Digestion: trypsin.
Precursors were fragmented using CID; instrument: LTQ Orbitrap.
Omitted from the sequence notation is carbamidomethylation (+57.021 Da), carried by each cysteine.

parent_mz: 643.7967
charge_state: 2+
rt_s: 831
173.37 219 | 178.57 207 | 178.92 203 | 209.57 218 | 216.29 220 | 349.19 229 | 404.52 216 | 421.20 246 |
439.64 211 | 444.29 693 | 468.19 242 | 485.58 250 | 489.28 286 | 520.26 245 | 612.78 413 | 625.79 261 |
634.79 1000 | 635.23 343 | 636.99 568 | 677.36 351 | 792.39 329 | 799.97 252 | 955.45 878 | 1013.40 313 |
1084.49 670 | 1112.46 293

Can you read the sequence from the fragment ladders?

For the precursor at m/z 643.7967 in charge state 2+, the neutral mass is 1285.579 Da.

Series: y; read from: C-terminus; start: water plus a proton (19.018):
y ion 489.28: +470.26 = a gap (residues unknown)
y ion 677.36: +188.08 = a gap consistent with G + M, or S + T
y ion 792.39: +115.03 = D
y ion 955.45: +163.06 = Y
y ion 1084.49: +129.04 = E
What is left from the last y ion to MH+: 202.10 = a gap consistent with A + M, or T + T

b series read N-terminus first; origin at a proton (1.007):
b ion 1013.40: +1012.39 = a gap (residues unknown)
b ion 1112.46: +99.06 = V
The gap from the last b ion to the whole peptide (MH+, less water) is 156.12, which corresponds to R

Between the cleavages of b 1013.40 and y 489.28, by the precursor mass: 215.09 = a gap consistent with N + T, or Q + S

Putting the steps together: [202.10]EYD[188.08][215.09]VR. This is not a full sequence.

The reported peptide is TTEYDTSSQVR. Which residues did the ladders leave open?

- TT: calculated 202.095, observed 202.10
- TS: calculated 188.080, observed 188.08
- SQ: calculated 215.091, observed 215.09
Whole peptide: calculated 1285.579 Da, measured 1285.579.

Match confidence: confident
Fragment ions:
489.28 → y4
677.36 → y6
792.39 → y7
955.45 → y8
1084.49 → y9
1013.40 → b9
1112.46 → b10
634.79 → parent-H2O 2+